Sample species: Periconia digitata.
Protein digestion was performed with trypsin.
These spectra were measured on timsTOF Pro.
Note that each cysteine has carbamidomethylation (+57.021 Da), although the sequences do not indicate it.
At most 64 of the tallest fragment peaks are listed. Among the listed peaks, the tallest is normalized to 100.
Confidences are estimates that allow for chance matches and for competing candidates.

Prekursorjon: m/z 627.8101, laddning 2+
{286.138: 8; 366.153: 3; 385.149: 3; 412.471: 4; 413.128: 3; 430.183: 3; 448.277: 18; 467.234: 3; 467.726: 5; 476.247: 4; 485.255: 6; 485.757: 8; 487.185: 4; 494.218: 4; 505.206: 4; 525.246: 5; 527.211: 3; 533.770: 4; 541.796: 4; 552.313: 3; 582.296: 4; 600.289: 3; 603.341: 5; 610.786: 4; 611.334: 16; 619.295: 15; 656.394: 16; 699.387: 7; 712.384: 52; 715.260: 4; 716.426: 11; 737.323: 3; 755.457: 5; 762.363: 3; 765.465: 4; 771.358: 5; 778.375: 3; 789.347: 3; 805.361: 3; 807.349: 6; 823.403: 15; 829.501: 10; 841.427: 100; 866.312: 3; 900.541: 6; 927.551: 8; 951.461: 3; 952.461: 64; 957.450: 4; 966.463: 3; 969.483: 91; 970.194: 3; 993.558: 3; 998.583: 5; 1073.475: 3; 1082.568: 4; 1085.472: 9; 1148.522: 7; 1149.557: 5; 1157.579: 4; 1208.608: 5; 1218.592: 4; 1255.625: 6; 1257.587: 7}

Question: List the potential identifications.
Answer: DGIQETYTSLK - 99%

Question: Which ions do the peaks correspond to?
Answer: 286.138 [b3], 448.277 [y4], 476.247 [y8-H2O^2], 611.334 [y5], 619.295 [precursor-NH3^2], 712.384 [y6], 789.347 [b7-H2O], 807.349 [b7], 841.427 [y7], 952.461 [y8-NH3], 969.483 [y8], 1082.568 [y9]

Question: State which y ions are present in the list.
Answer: y4, y5, y6, y7, y8 and y9.

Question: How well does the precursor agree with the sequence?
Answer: The mass error is -6.6 ppm, as the calculated m/z is 627.8142.